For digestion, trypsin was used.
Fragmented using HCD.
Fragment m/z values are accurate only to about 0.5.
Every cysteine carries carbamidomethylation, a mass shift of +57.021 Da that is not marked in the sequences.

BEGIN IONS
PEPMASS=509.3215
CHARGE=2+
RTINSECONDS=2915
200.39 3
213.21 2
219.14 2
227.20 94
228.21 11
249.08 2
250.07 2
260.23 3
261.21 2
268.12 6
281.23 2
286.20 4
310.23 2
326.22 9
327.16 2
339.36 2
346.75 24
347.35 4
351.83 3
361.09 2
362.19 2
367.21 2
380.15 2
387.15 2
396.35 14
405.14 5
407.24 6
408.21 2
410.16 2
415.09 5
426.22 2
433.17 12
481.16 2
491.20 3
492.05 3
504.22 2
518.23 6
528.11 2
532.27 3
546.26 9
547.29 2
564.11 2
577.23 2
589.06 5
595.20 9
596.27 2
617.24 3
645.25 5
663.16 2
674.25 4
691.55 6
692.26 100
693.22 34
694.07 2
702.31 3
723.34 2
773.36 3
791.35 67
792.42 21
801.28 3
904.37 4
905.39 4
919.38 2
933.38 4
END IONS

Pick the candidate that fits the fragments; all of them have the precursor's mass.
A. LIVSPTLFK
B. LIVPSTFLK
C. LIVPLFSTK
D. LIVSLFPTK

Choice B (LIVPSTFLK). Matches among the b and y ions: 8 for A, 10 for B, 8 for C and 8 for D.

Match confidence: very high, 99%
Peak assignments: b2 (227.20), y2 (260.23), b3 (326.22), y6++ (346.75), y7++ (396.35), b4-H2O (405.14), y3 (407.24), y3 13C (408.21), y4-NH3 (491.20), y5 (595.20), y5 13C (596.27), y6-H2O (674.25), y6 (692.26), y6 13C (693.22), y7-H2O (773.36), y7 (791.35), y7 13C (792.42), y8 (904.37)